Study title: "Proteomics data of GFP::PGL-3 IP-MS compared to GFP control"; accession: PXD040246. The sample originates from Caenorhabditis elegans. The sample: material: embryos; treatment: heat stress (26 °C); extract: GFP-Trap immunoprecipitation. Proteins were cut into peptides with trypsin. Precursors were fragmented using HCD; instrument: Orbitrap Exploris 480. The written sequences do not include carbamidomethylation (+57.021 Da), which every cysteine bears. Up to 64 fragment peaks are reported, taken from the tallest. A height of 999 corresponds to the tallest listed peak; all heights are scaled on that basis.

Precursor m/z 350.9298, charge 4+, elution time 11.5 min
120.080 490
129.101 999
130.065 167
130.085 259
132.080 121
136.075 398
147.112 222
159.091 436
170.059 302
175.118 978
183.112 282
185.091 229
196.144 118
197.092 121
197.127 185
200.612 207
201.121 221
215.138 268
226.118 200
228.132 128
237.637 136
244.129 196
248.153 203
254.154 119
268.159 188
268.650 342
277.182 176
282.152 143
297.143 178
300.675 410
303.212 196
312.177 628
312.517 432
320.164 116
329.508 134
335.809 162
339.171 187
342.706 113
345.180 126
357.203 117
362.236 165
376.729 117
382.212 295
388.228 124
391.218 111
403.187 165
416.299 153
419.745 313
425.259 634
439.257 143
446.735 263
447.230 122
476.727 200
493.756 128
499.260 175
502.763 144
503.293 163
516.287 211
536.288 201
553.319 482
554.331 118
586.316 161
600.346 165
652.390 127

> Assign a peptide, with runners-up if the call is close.
DKM[Oxidation]TQEVQIHR
P(correct): 0.99
Could also be: none

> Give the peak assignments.
m/z 175.118: y1
m/z 425.259: y3
m/z 312.177: y2
m/z 553.319: y4
m/z 268.650: y4-NH3++
m/z 382.212: y6-H2O++
m/z 446.735: y7-NH3++
m/z 536.288: y4-NH3
m/z 226.118: b2-H2O
m/z 244.129: b2
m/z 652.390: y5
m/z 391.218: y6++